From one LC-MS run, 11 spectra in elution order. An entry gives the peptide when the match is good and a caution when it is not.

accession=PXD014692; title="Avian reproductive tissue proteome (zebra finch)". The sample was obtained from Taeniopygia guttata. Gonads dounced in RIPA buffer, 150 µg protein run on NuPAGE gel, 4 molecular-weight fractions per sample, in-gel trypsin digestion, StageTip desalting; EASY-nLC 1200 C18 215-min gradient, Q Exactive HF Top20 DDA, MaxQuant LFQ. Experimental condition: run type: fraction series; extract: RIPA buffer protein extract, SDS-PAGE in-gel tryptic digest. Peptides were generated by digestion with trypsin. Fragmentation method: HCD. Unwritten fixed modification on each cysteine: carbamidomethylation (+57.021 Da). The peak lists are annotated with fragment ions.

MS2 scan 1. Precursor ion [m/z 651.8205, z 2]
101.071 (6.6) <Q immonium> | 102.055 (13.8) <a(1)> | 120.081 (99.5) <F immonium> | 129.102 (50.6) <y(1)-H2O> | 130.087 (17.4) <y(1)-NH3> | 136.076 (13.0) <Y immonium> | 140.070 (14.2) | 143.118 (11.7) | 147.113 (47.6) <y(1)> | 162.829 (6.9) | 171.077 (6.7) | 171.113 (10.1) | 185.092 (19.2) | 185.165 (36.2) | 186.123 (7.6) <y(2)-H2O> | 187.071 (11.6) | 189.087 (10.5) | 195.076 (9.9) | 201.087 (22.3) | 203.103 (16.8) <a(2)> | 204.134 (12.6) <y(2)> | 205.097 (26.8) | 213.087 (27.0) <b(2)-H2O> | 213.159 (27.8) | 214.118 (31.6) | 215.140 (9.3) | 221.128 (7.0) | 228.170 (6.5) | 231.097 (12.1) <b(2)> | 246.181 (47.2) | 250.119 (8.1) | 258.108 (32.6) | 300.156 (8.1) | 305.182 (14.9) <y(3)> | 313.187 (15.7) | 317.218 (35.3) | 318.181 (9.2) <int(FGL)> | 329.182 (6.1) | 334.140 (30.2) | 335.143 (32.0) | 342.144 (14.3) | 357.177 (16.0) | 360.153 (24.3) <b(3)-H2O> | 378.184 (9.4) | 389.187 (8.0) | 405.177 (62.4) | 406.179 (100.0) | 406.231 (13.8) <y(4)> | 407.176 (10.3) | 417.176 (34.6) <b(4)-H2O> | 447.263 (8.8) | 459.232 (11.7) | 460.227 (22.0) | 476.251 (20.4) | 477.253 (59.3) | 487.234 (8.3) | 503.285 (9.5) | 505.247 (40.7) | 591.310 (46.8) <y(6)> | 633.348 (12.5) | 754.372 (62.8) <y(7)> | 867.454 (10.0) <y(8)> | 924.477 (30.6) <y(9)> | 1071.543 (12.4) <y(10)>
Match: ETFGLYGQTTGK at M+1 [99%]
Monoisotopic mass: 1300.6299 Da; Protein: small monomeric GTPase (SAR1B, A0A674HIJ7); Location: 148-159; Order not fixed by the main ion series: E1-T2, G7-Q8

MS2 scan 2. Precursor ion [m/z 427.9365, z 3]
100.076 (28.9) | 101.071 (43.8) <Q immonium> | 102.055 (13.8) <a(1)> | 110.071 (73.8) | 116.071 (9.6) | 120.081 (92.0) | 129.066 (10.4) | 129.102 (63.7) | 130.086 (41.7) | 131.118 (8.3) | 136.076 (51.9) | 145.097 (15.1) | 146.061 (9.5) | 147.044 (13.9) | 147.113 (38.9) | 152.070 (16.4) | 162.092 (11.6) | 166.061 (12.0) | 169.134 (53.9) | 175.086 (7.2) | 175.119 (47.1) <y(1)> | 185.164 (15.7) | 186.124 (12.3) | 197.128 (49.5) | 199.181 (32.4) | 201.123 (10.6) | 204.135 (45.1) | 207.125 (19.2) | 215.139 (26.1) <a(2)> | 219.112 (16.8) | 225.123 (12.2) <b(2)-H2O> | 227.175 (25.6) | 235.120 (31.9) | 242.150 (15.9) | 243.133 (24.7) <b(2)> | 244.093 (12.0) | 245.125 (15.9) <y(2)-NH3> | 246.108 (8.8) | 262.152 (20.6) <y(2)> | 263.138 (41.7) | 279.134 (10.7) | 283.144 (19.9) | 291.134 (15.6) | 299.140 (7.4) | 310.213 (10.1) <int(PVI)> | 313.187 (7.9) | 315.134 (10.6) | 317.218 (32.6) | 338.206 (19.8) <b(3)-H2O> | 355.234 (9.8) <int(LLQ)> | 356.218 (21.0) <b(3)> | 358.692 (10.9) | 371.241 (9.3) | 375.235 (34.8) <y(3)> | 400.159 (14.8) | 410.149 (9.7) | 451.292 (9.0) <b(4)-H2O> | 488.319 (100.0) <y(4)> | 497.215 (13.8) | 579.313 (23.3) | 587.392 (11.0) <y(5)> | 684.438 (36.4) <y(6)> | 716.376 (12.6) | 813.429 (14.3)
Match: ELLLQPVIISR at M+1 [99%]
Monoisotopic mass: 1279.7864 Da; Order not fixed by the main ion series: E1-L2, L4-Q5

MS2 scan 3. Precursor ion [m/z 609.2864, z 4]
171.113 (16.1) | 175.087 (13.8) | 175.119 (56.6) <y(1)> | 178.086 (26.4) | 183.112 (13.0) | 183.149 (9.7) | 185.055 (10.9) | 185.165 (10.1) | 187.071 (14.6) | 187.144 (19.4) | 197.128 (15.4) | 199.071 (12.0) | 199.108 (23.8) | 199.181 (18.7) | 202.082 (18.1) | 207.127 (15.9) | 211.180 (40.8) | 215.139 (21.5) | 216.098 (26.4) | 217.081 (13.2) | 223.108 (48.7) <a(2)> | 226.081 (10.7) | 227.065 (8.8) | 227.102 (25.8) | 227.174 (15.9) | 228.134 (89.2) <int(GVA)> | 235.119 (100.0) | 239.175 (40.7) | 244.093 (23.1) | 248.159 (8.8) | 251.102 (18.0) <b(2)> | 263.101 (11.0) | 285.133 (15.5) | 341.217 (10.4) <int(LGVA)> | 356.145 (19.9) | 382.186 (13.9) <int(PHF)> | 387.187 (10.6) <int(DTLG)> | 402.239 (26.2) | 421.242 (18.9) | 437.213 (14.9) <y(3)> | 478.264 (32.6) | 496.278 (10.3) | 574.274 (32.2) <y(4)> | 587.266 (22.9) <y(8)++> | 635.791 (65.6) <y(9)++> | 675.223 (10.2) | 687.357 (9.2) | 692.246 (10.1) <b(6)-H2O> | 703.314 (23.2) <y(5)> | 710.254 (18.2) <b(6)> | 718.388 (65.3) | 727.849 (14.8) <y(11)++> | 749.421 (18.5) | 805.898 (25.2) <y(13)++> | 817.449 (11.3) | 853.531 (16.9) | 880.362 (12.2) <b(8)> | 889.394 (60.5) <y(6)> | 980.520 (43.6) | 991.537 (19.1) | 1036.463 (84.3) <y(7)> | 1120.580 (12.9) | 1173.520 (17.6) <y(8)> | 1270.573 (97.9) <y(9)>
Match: YSNEDTLGVALPHFWEHFDR at M+1 [99%]
Monoisotopic mass: 2432.1186 Da; Order not fixed by the main ion series: Y1-S2, N3-T6, A10-L11, F18-D19

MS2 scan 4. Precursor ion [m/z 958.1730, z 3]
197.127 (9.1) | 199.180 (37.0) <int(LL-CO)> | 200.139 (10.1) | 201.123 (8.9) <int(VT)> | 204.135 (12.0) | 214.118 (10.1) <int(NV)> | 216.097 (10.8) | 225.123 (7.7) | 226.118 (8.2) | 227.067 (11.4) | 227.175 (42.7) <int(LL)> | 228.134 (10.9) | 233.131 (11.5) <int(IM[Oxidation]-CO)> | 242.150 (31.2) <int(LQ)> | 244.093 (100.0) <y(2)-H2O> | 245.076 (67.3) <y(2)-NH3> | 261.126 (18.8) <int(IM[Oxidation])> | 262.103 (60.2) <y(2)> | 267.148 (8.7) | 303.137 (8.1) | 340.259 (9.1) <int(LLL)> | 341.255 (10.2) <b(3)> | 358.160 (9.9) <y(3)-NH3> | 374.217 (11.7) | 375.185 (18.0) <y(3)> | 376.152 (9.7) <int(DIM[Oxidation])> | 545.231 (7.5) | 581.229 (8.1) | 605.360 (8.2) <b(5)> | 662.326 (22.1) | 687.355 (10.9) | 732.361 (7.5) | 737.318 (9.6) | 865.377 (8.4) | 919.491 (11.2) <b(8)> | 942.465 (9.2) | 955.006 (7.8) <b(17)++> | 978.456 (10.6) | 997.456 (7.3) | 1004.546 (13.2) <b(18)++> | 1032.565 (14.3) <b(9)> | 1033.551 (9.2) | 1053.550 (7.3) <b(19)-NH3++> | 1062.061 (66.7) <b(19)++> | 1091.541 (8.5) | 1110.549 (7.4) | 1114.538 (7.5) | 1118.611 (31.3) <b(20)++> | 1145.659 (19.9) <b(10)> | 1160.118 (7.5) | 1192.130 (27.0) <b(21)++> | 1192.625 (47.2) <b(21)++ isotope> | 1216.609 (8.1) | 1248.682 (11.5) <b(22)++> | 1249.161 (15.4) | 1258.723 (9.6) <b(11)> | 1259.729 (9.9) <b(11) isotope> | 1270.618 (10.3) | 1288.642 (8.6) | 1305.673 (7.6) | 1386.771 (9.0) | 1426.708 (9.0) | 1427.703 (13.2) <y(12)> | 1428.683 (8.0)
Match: KIVTYQGELLLQGVHDNVDIM[Oxidation]LLQD at M+2 [99%]
Monoisotopic mass: 2869.4895 Da; Protein: Costars family protein ABRACL (ABRACL, H0ZKZ3); Location: 144-168; Order not fixed by the main ion series: K1-V3, T4-Y5, Q6-E8, Q12-G13, V14-N17, Q24-D25

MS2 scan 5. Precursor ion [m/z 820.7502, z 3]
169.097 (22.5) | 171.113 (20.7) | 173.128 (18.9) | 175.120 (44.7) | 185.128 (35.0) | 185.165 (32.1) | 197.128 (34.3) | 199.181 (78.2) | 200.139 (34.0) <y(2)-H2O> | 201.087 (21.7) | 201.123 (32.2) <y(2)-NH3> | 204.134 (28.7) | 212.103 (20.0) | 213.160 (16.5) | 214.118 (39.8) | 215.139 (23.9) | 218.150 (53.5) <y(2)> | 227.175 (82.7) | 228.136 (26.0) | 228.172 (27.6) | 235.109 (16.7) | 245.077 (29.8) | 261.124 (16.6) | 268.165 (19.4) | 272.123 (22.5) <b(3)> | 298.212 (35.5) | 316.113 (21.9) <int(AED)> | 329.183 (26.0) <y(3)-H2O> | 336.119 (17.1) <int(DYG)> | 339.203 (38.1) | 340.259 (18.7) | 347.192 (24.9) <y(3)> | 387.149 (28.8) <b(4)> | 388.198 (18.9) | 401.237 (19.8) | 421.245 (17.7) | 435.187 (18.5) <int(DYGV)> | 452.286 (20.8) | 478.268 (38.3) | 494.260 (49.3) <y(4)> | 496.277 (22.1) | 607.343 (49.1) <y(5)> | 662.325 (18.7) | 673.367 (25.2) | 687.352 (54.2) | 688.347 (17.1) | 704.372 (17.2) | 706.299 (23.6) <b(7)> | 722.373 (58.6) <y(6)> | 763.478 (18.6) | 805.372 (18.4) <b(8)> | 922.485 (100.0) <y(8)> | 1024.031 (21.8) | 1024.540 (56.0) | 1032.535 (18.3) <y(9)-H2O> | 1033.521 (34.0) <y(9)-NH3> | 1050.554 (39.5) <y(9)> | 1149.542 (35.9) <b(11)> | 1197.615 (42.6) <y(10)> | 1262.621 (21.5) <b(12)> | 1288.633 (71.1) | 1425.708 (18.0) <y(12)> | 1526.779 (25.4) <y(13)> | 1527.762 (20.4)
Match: AAEDYGVVKTDIFQTVDLFEAK at M+1 [99%]
Monoisotopic mass: 2458.2268 Da; Protein: Transgelin (TAGLN, B5FXC3); Location: 100-121; Order not fixed by the main ion series: A1-E3, Y5-V7, T15-V16, A21-K22

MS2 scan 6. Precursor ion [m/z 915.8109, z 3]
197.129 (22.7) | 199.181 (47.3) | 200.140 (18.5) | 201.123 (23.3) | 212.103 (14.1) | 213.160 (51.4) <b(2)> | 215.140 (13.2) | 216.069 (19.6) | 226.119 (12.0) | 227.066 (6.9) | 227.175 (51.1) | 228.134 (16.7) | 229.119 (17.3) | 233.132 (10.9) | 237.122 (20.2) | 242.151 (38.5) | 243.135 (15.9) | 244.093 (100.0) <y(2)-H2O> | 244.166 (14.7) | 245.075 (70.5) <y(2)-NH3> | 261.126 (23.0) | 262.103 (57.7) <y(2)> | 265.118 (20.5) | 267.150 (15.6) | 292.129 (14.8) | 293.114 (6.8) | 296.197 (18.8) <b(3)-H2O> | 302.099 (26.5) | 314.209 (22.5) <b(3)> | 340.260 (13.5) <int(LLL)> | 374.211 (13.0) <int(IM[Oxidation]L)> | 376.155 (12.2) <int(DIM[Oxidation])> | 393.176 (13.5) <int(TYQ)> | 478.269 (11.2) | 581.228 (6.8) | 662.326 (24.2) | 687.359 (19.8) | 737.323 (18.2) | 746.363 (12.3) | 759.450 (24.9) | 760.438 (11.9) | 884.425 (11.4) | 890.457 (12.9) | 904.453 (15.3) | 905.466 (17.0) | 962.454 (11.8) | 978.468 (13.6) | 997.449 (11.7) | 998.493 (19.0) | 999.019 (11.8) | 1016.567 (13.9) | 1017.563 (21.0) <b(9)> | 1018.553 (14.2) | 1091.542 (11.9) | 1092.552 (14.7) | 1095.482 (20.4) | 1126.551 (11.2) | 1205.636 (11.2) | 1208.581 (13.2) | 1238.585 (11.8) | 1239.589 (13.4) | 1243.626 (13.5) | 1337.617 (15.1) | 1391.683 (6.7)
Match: IVTYQGELLLQGVHDNVDIM[Oxidation]LLQD at M+3 [45%] or IVTYQ[Deamidated]GELLLQGVHDNVDIM[Oxidation]LLQD at M+2 [5%]
The 1 Da shift has two readings: isotope or deamidation.

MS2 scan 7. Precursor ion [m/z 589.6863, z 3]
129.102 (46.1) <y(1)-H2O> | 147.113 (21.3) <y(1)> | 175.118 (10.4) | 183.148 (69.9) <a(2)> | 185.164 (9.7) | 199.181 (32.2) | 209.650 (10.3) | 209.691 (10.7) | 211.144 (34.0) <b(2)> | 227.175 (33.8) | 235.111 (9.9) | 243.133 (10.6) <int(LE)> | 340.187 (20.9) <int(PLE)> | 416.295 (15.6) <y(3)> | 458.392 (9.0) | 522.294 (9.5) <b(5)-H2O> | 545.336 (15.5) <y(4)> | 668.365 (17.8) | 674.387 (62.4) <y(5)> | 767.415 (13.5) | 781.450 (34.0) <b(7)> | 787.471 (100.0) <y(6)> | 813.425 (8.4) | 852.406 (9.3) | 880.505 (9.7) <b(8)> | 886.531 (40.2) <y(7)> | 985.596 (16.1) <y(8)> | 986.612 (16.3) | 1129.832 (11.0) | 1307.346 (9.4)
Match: LPLESIQVVLEELRK at M+1 [99%]
Monoisotopic mass: 1765.0349 Da; Protein: Vacuolar protein-sorting-associated protein 25 (VPS25, A0A674GLY9); Location: 135-149; Order not fixed by the main ion series: L1-P2, L3-Q7, L13-R14

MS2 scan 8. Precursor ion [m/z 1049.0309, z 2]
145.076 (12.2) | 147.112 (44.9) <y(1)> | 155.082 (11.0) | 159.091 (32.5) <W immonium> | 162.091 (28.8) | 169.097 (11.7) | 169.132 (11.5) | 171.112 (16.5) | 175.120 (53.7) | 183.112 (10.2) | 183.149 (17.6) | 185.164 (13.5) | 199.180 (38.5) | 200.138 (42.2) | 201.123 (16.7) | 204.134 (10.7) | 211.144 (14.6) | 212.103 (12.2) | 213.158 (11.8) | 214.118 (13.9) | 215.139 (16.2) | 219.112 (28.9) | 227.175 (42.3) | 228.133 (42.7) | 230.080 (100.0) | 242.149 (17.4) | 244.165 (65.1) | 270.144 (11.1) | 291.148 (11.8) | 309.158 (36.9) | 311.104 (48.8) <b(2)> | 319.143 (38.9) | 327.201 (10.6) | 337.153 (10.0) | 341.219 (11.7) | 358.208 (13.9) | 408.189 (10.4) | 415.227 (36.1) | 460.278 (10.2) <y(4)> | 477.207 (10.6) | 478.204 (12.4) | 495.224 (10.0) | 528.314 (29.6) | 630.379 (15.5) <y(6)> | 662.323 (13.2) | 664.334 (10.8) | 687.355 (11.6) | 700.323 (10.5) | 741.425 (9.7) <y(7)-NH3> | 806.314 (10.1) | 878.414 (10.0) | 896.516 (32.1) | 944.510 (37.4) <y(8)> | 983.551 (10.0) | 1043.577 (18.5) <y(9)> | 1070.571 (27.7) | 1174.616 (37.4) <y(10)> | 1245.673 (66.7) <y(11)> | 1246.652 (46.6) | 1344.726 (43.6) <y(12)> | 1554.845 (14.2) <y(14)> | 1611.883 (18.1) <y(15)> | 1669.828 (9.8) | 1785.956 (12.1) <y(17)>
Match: YM[Oxidation]SSGPIVAMVWQGLDVVK at M+1 [99%]
Monoisotopic mass: 2095.0482 Da; Protein: Nucleoside diphosphate kinase (LOC100229249, A0A674GSY0); Location: 113-131; Order not fixed by the main ion series: Y1-M2, P6-I7, W12-Q13, G14-L15, D16-V18

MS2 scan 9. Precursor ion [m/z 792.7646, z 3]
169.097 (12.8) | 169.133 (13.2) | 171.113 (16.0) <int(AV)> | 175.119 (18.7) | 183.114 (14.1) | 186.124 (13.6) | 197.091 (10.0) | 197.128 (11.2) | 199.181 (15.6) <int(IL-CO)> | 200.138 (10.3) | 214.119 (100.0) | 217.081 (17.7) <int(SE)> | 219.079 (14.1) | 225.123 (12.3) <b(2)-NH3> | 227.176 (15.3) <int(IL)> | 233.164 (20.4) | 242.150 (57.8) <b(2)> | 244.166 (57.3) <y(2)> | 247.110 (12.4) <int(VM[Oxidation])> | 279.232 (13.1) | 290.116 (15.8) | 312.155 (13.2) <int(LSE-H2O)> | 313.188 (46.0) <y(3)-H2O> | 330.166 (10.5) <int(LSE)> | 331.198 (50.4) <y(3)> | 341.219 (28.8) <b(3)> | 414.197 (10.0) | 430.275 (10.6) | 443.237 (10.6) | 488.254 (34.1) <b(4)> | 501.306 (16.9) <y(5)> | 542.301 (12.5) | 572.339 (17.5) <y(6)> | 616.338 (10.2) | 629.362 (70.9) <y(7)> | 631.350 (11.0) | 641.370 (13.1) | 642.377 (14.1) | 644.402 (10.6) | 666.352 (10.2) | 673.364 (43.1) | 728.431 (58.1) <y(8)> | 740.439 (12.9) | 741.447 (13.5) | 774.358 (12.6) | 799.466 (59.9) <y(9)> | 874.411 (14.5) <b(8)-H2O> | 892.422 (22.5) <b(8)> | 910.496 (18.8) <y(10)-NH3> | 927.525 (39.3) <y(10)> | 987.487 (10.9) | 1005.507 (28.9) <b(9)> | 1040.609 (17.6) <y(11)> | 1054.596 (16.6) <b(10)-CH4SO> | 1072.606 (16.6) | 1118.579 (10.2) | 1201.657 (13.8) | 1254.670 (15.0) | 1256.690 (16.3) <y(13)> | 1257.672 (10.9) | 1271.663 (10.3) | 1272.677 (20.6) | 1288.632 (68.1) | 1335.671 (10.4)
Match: IQVM[Oxidation]PYGSILSELQAVGAGLSPK at M+2 [99%]
Monoisotopic mass: 2373.2614 Da; Protein: Xaa-Pro aminopeptidase 1 (XPNPEP1, H0ZJX2); Location: 263-285; Order not fixed by the main ion series: I1-Q2, P5-S8, S11-E12, G19-L20, P22-K23

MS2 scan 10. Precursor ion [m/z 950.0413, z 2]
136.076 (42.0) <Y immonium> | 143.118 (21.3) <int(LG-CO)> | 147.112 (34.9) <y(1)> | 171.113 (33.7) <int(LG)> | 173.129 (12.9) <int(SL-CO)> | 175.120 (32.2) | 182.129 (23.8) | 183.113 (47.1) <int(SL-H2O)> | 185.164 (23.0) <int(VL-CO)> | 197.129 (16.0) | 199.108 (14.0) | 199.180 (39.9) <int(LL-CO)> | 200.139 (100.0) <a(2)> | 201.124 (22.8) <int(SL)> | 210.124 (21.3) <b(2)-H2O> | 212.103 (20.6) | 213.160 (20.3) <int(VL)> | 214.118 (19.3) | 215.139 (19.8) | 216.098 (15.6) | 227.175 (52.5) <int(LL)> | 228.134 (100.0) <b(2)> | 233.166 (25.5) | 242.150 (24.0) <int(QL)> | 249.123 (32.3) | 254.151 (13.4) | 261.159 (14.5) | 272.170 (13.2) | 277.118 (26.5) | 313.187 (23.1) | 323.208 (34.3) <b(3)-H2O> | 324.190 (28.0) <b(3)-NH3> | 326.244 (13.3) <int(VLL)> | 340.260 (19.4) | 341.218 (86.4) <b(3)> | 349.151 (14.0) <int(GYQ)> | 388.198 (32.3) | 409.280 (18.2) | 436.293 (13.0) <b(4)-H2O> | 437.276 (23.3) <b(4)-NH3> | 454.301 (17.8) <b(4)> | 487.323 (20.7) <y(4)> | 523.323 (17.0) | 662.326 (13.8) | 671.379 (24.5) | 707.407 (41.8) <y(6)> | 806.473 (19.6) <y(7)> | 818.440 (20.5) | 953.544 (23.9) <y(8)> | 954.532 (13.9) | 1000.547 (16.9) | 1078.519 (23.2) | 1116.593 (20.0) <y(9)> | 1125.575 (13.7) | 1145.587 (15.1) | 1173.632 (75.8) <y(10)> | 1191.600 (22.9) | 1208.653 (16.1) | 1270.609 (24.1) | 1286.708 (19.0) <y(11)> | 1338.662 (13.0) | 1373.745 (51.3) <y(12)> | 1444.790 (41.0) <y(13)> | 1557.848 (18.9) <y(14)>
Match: QVLLASLGYFVGYQLVK at M+1 [99%]
Monoisotopic mass: 1897.0713 Da; Protein: NADH dehydrogenase [ubiquinone] 1 subunit C2 (NDUFC2, B5FXS8); Location: 51-67; Order not fixed by the main ion series: Q1-V2, G12-Y13, Q14-V16

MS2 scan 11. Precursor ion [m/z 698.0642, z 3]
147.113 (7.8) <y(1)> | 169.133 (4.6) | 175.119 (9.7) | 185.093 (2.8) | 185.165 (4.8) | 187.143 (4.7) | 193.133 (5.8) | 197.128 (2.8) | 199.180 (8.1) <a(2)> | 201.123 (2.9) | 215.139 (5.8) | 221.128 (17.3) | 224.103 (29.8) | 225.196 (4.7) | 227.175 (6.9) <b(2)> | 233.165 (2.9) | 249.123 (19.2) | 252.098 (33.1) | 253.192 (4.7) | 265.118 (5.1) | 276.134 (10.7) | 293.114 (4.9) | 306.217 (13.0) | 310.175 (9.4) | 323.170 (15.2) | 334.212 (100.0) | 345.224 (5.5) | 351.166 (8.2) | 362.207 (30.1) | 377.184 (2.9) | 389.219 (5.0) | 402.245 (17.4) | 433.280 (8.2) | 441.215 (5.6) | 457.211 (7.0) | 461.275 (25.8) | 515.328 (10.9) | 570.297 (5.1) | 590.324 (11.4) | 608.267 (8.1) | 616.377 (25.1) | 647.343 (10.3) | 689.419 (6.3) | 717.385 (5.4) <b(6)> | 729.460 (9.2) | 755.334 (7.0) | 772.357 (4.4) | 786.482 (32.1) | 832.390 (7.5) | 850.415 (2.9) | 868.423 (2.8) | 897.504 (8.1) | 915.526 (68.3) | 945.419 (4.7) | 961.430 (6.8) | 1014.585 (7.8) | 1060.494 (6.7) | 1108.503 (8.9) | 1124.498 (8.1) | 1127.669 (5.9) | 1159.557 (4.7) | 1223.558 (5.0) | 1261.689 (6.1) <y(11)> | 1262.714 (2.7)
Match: ILNTFQIPSFTIDLIEVK at M+1 [20%] or LLPHPPRPRPAEAELRSR [15%]
More than one peptide fits the precursor and some of the fragments.